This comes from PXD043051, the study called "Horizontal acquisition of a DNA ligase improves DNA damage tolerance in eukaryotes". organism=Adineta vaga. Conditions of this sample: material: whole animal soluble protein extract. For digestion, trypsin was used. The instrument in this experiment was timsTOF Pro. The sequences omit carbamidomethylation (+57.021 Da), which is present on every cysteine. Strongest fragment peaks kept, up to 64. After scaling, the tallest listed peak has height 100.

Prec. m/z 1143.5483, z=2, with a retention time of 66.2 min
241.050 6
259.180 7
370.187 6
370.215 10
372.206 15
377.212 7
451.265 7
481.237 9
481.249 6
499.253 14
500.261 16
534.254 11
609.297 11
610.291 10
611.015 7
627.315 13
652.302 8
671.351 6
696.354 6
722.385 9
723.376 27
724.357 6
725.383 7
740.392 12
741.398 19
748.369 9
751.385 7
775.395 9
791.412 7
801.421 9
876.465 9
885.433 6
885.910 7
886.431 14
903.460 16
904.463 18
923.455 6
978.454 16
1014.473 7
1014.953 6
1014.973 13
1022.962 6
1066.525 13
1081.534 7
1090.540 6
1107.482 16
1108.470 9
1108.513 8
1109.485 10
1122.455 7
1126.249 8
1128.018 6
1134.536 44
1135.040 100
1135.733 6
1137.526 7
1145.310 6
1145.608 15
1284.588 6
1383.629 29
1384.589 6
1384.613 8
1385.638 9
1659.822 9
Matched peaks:
451.27: y3
748.37: y5
978.45: y7
1107.48: y8
1383.63: y10
1022.96: y15^2+
370.22: b3
499.25: b4
627.32: b5
740.39: b6
903.46: b7
1066.53: b8
885.91: y13-17^2+
1014.47: y15-17^2+
481.24: b4-18
609.30: b5-18
610.29: b5-17
722.39: b6-18
723.38: b6-17
885.43: b7-18
886.43: b7-17
1134.54: p-18^2+
1135.04: p-17^2+
534.25: int(EQIY)
904.46: b7 iso1
1014.97: y15-17^2+ iso1
Possible sequences:
1. QLQEQIYYLETECHYLR (secure)
PTMs: only the fixed ones
Elemental formula: C102H152N26O32S
Monoisotopic mass: 2285.0787 Da
Precursor mass error: +1.5 ppm
Intensity explained: 59%
Cleavages seen: 11 of 16
Measured neutral mass: 2285.082 Da